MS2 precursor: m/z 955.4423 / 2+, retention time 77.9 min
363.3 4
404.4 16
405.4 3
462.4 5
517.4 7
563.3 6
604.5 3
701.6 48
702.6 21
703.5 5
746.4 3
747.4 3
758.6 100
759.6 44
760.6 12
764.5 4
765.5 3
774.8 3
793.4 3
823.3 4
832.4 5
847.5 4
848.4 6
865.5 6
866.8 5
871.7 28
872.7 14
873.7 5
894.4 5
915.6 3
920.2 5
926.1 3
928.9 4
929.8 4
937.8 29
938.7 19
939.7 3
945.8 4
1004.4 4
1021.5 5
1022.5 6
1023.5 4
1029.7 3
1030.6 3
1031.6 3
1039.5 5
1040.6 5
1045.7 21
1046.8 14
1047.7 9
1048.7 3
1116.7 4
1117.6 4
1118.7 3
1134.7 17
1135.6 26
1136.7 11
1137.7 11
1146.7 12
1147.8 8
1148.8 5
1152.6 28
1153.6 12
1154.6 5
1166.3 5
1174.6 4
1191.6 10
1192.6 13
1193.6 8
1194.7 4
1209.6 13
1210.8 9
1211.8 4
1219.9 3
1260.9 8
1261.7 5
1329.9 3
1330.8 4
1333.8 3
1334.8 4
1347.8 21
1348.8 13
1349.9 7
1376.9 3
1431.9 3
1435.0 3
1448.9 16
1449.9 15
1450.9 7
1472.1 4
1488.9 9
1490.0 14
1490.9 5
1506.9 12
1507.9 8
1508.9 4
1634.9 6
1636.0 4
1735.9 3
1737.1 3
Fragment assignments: 404.4 [y3], 517.4 [y4], 604.5 [y5], 701.6 [y6], 758.6 [y7], 871.7 [y8], 1045.7 [y9], 1146.7 [y10], 1260.9 [y11], 1347.8 [y12], 1448.9 [y13], 363.3 [b3], 462.4 [b4], 764.5 [b7], 865.5 [b8], 1039.5 [b9], 1152.6 [b10], 1209.6 [b11], 1506.9 [b14], 1634.9 [b15], 1735.9 [b16], 1329.9 [y12-18], 1330.8 [y12-17], 746.4 [b7-18], 747.4 [b7-17], 847.5 [b8-18], 848.4 [b8-17], 1021.5 [b9-18], 1022.5 [b9-17], 1134.7 [b10-18], 1135.6 [b10-17], 1191.6 [b11-18], 1192.6 [b11-17], 1488.9 [b14-18], 405.4 [y3 isotope], 702.6 [y6 isotope], 759.6 [y7 isotope], 872.7 [y8 isotope], 1023.5 [b9-17 isotope], 1046.8 [y9 isotope], 1136.7 [b10-17 isotope], 1147.8 [y10 isotope], 1153.6 [b10 isotope], 1193.6 [b11-17 isotope], 1210.8 [b11 isotope], 1261.7 [y11 isotope], 1348.8 [y12 isotope], 1449.9 [y13 isotope], 1507.9 [b14 isotope], 1636.0 [b15 isotope]
Hits:
  SC[Carbamidomethyl]DVTSNTC[Propionamide]LGPSIQTR | high
Modified residues: carbamidomethylation on C2 and propionamide on C9
Chemical formula: C75H128N24O30S2
Calculated monoisotopic mass: 1908.8670 Da
Backbone bonds with an ion: 14 of 16
Protein match: Thrombospondin-2 (THBS2, P35442)
Position in protein: 407-423
Protein's organism: Homo sapiens
Observed mass: 1908.870 Da
Residues the ladder does not order: S1-D3

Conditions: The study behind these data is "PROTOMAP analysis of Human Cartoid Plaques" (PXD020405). Sample source (organism): Homo sapiens. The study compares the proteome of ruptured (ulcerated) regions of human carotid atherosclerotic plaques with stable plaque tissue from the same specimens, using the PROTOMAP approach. Conditions of this sample: material: carotid atherosclerotic plaque tissue; clinical group: carotid atherosclerosis; method: SDS-PAGE in-gel tryptic digest, label-free LC-MS/MS; fraction: gel band 2. The sample was digested using trypsin. The peptide ions were fragmented by CID. Fragments were measured at unit resolution, so match them within 0.5 m/z.